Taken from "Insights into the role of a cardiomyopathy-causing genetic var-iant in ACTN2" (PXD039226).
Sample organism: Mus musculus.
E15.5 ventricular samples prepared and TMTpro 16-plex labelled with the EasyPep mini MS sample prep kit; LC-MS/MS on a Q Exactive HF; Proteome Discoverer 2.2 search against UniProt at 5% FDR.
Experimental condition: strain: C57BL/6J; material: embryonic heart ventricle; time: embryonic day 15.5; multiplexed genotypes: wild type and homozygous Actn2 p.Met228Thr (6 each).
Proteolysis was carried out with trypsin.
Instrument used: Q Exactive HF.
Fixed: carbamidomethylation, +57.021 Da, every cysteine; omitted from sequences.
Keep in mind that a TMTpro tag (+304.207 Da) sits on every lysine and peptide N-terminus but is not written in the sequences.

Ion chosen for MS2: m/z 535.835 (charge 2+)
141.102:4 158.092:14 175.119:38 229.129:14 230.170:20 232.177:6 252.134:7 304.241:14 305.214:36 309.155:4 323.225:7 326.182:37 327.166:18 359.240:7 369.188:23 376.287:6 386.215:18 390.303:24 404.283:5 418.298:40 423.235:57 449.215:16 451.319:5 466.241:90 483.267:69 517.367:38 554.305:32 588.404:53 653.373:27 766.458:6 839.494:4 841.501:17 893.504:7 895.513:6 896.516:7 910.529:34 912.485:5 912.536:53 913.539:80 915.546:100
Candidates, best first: {"IVAPPGGR": 0.99}
Molecular formula: C42[13C]7H84N12[15N]2O12
Theoretical neutral mass: 1069.6569 Da
Intensity explained: 49%
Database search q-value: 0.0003
Residues the ladder does not order: P5-G7
Annotation:
141.102 4 unknown
158.092 14 y1-17
175.119 38 y1
229.129 14 unknown
230.170 20 unknown
232.177 6 unknown
252.134 7 internal PPG
304.241 14 unknown
305.214 36 whole tag
309.155 4 internal PPGG
323.225 7 unknown
326.182 37 unknown
327.166 18 unknown
359.240 7 unknown
369.188 23 y4-17
376.287 6 unknown
386.215 18 y4
390.303 24 a1
404.283 5 unknown
418.298 40 b1
423.235 57 unknown
449.215 16 unknown
451.319 5 unknown
466.241 90 y5-17
483.267 69 y5
517.367 38 b2
554.305 32 y6
588.404 53 b3
653.373 27 y7
766.458 6 unknown
839.494 4 unknown
841.501 17 unknown
893.504 7 unknown
895.513 6 unknown
896.516 7 unknown
910.529 34 unknown
912.485 5 unknown
912.536 53 unknown
913.539 80 unknown
915.546 100 unknown